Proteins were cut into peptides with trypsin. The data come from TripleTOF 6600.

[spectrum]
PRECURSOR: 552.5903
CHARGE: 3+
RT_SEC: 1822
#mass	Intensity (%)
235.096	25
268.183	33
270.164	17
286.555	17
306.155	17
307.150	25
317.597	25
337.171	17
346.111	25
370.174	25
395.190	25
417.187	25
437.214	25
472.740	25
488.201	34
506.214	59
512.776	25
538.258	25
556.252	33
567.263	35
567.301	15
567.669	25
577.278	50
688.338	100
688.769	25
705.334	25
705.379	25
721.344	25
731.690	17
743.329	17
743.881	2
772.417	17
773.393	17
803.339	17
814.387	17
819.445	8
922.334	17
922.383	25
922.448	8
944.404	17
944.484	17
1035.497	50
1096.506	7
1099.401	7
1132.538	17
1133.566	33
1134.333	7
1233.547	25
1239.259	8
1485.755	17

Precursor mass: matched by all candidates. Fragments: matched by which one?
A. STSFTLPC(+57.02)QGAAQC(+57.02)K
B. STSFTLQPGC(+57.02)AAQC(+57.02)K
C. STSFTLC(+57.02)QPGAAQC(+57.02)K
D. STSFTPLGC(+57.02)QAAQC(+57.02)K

STSFTPLGC(+57.02)QAAQC(+57.02)K, choice D. b and y ions matched in the spectrum: 5 for A, 4 for B, 4 for C and 7 for D.

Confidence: high, 99%
Annotated peaks:
y2: 307.150
y3-H2O: 417.187
b5-H2O: 506.214
internal-PLGC(+57.02)Q: 556.252
y5: 577.278
y6: 705.334
b8-H2O: 773.393
y8: 922.383
y9: 1035.497
y10: 1132.538
y11: 1233.547